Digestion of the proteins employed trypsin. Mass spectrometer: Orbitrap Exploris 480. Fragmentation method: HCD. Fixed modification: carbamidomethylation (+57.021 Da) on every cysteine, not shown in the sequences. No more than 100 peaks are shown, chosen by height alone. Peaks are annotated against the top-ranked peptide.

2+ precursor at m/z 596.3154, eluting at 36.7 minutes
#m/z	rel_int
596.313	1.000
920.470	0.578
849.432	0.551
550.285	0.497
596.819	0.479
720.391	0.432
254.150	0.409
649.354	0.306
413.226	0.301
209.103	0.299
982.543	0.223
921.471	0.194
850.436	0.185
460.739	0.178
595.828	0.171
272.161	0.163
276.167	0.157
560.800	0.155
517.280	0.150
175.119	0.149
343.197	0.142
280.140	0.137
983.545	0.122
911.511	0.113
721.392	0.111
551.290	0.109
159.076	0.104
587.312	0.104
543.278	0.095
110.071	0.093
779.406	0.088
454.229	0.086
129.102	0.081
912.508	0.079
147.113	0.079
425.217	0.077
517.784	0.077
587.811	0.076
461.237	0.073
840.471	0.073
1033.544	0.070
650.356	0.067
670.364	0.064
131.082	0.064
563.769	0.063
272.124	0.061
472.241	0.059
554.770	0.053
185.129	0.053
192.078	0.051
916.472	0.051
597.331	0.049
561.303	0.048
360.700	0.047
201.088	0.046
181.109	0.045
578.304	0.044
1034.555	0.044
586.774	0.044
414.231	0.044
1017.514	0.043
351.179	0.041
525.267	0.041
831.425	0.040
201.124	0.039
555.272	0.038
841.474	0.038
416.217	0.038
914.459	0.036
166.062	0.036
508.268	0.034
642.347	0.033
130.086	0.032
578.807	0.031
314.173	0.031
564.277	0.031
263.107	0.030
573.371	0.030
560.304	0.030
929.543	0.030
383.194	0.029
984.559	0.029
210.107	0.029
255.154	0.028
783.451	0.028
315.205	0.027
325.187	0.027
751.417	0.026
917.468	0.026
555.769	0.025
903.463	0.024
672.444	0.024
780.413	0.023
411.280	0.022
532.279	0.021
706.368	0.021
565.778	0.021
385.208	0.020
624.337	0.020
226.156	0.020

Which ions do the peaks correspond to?
175.119 = y1 +R | 276.167 = y2 +T | 413.226 = y3 +H | 550.285 = y4 +H | 649.354 = y5 +V | 720.391 = y6 +A | 360.700 = y6 2+ | 849.432 = y7 +E | 425.217 = y7 2+ | 920.470 = y8 +A | 460.739 = y8 2+ | 517.280 = y9 2+ +L | 560.800 = y10 2+ +S | 159.076 = b2 +AS | 272.161 = b3 +L | 343.197 = b4 +A | 472.241 = b5 +E | 543.278 = b6 +A | 642.347 = b7 +V | 779.406 = b8 +H | 916.472 = b9 +H | 1017.514 = b10 +T | 532.279 = y4-H2O | 831.425 = y7-H2O | 416.217 = y7-H2O 2+ | 254.150 = b3-H2O | 325.187 = b4-H2O | 454.229 = b5-H2O | 525.267 = b6-H2O | 624.337 = b7-H2O | 131.082 = a2 | 315.205 = a4 | 587.312 = precursor-H2O 2+ | 596.313 = precursor 2+ | 185.129 = internal-LA | 201.088 = internal-AE | 201.124 = internal-SL | 272.124 = internal-AEA | 314.173 = internal-LAE | 385.208 = internal-LAEA | 110.071 = immonium H | 255.154 = b3-H2O M+1 | 414.231 = y3 M+1 | 461.237 = y8 2+ M+1 | 517.784 = y9 2+ M+1 | 551.290 = y4 M+1 | 561.303 = y10 2+ M+1 | 587.811 = precursor-H2O 2+ M+1 | 596.819 = precursor 2+ M+1 | 650.356 = y5 M+1 | 721.392 = y6 M+1 | 780.413 = b8 M+1 | 850.436 = y7 M+1 | 917.468 = b9 M+1 | 921.471 = y8 M+1

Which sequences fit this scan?
ASLAEAVHHTR
Estimated confidence: 0.99
Alternatives: none
Apparently also in the isolation window: AHAAGLGSTLHR (2+, m/z 595.82): 209.103 = b2 | 280.140 = b3 | 351.179 = b4 | 578.304 = b7 | 670.364 = y6 | 783.451 = y7 | 840.471 = y8 | 911.511 = y9 | 982.543 = y10